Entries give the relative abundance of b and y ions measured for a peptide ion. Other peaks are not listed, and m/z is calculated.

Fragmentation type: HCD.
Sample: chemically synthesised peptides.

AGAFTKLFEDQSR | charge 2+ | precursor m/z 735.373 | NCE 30
129.066 31 b2
175.119 61 y1
200.103 192 b3
262.151 31 y2
347.171 79 b4
390.210 329 y3
448.219 150 b5
505.237 175 y4
511.767 134 y8^2
562.291 190 y9^2
576.314 94 b6
634.279 225 y5
635.825 190 y10^2
671.344 160 y11^2
689.398 239 b7
699.854 129 y12^2
781.348 825 y6
836.466 76 b8
894.432 999 y7
965.509 42 b9
1022.527 430 y8
1080.536 93 b10
1123.574 363 y9
1270.643 41 y10
1295.627 8 b12

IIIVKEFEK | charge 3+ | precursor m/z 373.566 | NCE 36
147.113 576 y1
227.175 483 b2
276.155 343 y2
340.684 46 y5^2
390.219 68 y6^2
423.224 866 y3
446.761 18 y7^2
552.266 800 y4
680.361 999 y5
779.430 679 y6
892.514 90 y7

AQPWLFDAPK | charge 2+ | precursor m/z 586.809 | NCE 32
147.113 99 y1
200.103 398 b2
244.166 198 y2
297.156 13 b3
315.203 153 y3
430.230 88 y4
487.261 714 y8^2
577.298 191 y5
690.382 361 y6
876.461 199 y7
929.452 28 b8
973.514 999 y8